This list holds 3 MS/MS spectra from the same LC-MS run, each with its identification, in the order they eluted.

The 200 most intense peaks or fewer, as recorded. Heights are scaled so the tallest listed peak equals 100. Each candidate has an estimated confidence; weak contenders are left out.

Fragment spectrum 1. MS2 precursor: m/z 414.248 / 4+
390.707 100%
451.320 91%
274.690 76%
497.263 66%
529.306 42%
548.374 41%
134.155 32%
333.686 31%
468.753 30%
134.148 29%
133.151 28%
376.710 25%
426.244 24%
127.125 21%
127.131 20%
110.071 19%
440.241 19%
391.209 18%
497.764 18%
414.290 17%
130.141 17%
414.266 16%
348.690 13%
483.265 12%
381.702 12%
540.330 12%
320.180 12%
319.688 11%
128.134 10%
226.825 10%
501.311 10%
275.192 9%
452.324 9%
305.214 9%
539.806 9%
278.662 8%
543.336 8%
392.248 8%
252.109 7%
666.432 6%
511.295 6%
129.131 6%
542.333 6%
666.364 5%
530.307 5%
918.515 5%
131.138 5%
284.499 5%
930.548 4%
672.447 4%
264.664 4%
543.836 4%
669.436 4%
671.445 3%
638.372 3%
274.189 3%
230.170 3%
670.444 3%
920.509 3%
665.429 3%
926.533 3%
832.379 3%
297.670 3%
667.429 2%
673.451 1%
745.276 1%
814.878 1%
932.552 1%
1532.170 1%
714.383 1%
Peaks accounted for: [(451.320, "y1"), (548.374, "y2"), (274.690, "y2^2"), (392.248, "b1"), (529.306, "b2"), (666.364, "b3"), (333.686, "b3^2"), (390.707, "b4^2"), (440.241, "b5^2"), (468.753, "b6^2"), (497.263, "b7^2"), (511.295, "b2-H2O"), (381.702, "b4-H2O^2"), (501.311, "a2"), (638.372, "a3"), (252.109, "internal-HN"), (110.071, "immonium H"), (305.214, "intact tag"), (127.125, "tag reporter"), (127.131, "tag reporter"), (128.134, "tag reporter"), (129.131, "tag reporter"), (130.141, "tag reporter"), (131.138, "tag reporter"), (133.151, "tag reporter"), (134.148, "tag reporter"), (134.155, "tag reporter"), (275.192, "y2^2 iso1"), (391.209, "b4^2 iso1"), (452.324, "y1 iso1"), (497.764, "b7^2 iso1"), (530.307, "b2 iso1")]
Interpretation: [TMTpro]-SHHNVGGLPK[TMTpro], almost certain

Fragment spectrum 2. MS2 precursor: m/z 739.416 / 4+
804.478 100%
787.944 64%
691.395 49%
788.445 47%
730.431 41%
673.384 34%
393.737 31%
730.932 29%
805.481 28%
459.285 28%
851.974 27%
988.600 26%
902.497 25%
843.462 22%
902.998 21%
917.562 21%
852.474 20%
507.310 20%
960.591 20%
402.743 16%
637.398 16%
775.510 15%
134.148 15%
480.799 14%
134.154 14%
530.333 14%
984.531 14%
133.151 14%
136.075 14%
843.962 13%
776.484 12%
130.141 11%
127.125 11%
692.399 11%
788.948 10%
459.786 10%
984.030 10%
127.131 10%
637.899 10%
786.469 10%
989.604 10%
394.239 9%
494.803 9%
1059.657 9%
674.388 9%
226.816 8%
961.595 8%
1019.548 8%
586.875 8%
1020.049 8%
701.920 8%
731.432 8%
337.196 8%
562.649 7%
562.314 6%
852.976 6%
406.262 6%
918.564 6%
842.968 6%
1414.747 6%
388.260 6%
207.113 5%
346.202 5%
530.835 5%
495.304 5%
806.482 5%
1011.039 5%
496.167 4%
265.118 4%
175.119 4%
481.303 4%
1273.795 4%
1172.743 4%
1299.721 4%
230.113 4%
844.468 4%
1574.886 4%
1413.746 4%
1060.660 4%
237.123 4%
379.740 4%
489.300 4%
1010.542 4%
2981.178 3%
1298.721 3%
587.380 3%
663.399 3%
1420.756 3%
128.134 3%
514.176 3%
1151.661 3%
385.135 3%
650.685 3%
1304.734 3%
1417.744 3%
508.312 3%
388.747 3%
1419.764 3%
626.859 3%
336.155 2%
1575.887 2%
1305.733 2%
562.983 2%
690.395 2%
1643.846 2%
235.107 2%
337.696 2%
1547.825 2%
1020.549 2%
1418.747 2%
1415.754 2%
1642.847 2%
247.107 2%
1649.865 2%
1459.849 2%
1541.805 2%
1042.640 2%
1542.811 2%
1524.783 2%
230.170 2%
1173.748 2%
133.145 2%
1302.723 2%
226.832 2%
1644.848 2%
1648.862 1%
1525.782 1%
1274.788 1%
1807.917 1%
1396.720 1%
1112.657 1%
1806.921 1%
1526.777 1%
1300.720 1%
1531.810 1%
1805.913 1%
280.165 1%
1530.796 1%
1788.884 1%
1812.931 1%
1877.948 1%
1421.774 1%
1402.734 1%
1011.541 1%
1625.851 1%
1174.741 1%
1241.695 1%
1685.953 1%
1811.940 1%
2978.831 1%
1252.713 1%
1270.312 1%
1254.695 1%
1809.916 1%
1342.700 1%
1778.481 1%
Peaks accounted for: [(175.119, "y1"), (775.510, "y4"), (388.260, "y4^2"), (960.591, "y6"), (480.799, "y6^2"), (1059.657, "y7"), (530.333, "y7^2"), (1172.743, "y8"), (586.875, "y8^2"), (1273.795, "y9"), (637.398, "y9^2"), (701.920, "y10^2"), (1459.849, "y11"), (730.431, "y11^2"), (1574.886, "y12"), (787.944, "y12^2"), (851.974, "y13^2"), (902.497, "y14^2"), (984.030, "y15^2"), (1019.548, "y16^2"), (406.262, "b1"), (507.310, "b2"), (691.395, "b4"), (804.478, "b5"), (917.562, "b6"), (988.600, "b7"), (1151.661, "b8"), (1252.713, "b9"), (1042.640, "y7-NH3"), (842.968, "y13-H2O^2"), (843.462, "y13-NH3^2"), (1010.542, "y16-H2O^2"), (489.300, "b2-H2O"), (673.384, "b4-H2O"), (786.469, "b5-H2O"), (663.399, "a4"), (776.484, "a5"), (207.113, "internal-AY-CO"), (230.113, "internal-TQ"), (235.107, "internal-AY"), (237.123, "internal-YT-CO"), (247.107, "internal-YT-H2O"), (265.118, "internal-YT"), (336.155, "internal-AYT"), (136.075, "immonium Y"), (127.125, "tag reporter"), (127.131, "tag reporter"), (128.134, "tag reporter"), (130.141, "tag reporter"), (133.145, "tag reporter"), (133.151, "tag reporter"), (134.148, "tag reporter"), (134.154, "tag reporter"), (481.303, "y6^2 iso1"), (508.312, "b2 iso1"), (530.835, "y7^2 iso1"), (587.380, "y8^2 iso1"), (637.899, "y9^2 iso1"), (674.388, "b4-H2O iso1"), (692.399, "b4 iso1"), (730.932, "y11^2 iso1"), (731.432, "y11^2 iso2"), (788.445, "y12^2 iso1"), (788.948, "y12^2 iso2"), (805.481, "b5 iso1"), (806.482, "b5 iso2"), (843.962, "y13-NH3^2 iso1"), (844.468, "y13-NH3^2 iso2"), (852.474, "y13^2 iso1"), (852.976, "y13^2 iso2"), (902.998, "y14^2 iso1"), (918.564, "b6 iso1"), (961.595, "y6 iso1"), (984.531, "y15^2 iso1"), (989.604, "b7 iso1"), (1011.039, "y16-H2O^2 iso1"), (1011.541, "y16-H2O^2 iso2"), (1020.049, "y16^2 iso1"), (1020.549, "y16^2 iso2"), (1060.660, "y7 iso1"), (1173.748, "y8 iso1"), (1174.741, "y8 iso2"), (1274.788, "y9 iso1"), (1575.887, "y12 iso1")]
Interpretation: [TMTpro]-TTPSIIAYTQDGETLVGQPAK[TMTpro]R, almost certain

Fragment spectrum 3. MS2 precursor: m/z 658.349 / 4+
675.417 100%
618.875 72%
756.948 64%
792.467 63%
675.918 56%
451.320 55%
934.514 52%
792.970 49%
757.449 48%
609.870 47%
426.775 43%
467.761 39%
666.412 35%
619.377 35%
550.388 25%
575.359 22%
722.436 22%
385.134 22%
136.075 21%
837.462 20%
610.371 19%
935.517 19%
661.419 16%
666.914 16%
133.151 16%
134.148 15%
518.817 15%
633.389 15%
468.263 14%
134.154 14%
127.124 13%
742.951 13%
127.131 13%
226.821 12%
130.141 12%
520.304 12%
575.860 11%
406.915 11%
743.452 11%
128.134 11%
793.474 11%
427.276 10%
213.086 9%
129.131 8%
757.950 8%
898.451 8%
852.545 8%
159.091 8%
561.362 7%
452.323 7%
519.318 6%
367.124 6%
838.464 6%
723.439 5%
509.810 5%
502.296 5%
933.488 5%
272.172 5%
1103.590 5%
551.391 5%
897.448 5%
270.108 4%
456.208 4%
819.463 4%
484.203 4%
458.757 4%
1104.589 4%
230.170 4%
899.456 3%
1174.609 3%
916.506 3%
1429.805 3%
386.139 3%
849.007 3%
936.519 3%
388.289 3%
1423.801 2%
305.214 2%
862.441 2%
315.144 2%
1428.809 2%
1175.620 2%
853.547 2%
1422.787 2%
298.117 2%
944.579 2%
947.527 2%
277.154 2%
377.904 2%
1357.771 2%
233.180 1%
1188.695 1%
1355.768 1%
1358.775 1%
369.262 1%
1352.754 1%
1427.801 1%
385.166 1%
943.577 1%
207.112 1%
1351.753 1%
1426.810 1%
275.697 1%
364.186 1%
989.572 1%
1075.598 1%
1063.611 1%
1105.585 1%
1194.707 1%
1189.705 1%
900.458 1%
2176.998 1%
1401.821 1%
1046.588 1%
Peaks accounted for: [(502.296, "y4"), (862.441, "y7"), (933.488, "y8"), (1103.590, "y10"), (1174.609, "y11"), (520.304, "b2"), (633.389, "b3"), (819.463, "b4"), (947.527, "b5"), (1046.588, "b6"), (897.448, "y17-H2O^2"), (159.091, "immonium W"), (305.214, "intact tag"), (127.124, "tag reporter"), (127.131, "tag reporter"), (128.134, "tag reporter"), (129.131, "tag reporter"), (130.141, "tag reporter"), (133.151, "tag reporter"), (134.148, "tag reporter"), (134.154, "tag reporter"), (1104.589, "y10 iso1"), (1105.585, "y10 iso2"), (1175.620, "y11 iso1")]
Interpretation: [TMTpro]-NTLWQVGTDHAGIATQMVVER, highly likely

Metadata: The proteins underwent trypsin digestion. Instrument of acquisition: Orbitrap Fusion Lumos.